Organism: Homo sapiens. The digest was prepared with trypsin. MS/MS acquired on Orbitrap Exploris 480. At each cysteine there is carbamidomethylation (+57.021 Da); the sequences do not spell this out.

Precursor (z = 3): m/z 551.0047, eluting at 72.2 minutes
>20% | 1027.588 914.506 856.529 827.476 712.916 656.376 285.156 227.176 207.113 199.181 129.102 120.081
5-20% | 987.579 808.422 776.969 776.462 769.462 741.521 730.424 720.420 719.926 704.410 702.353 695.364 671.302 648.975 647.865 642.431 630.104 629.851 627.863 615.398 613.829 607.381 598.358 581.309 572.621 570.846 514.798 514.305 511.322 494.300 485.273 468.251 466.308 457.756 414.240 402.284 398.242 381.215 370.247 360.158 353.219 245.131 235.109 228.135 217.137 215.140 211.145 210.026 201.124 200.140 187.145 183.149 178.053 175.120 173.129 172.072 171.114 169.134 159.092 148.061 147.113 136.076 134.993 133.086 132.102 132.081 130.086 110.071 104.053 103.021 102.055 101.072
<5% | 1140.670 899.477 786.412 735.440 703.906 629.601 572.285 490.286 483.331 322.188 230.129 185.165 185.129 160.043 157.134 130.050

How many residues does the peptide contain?
The peptide has 15 residues.

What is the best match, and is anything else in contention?
#1 LLLGNLLSPDNVVRK (firm)

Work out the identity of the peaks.
y(1)-H2O at 129.102, y(1)-NH3 at 130.086, y(1) at 147.113, int(LG) at 171.114, int(GN) at 172.072, int(LS-CO) at 173.129, a(2) at 199.181, int(NL-CO) at 200.140, int(LS) at 201.124, b(2) at 227.176, int(NL) at 228.135, int(LGN) at 285.156, int(LLGN) at 398.242, y(3) at 402.284, y(7)^2+ at 414.240, y(8)^2+ at 457.756, a(5) at 483.331, b(5)-NH3 at 494.300, b(5) at 511.322, y(9)^2+ at 514.305, y(10)^2+ at 570.846, b(6)-NH3 at 607.381, y(5) at 615.398, y(11)^2+ at 627.863, y(12)-NH3^2+ at 647.865, y(12)^2+ at 656.376, y(13)-H2O^2+ at 703.906, y(13)-NH3^2+ at 704.410, y(13)^2+ at 712.916, y(6) at 730.424, y(14)^2+ at 769.462, y(7) at 827.476, y(8) at 914.506, y(9) at 1027.588, y(10) at 1140.670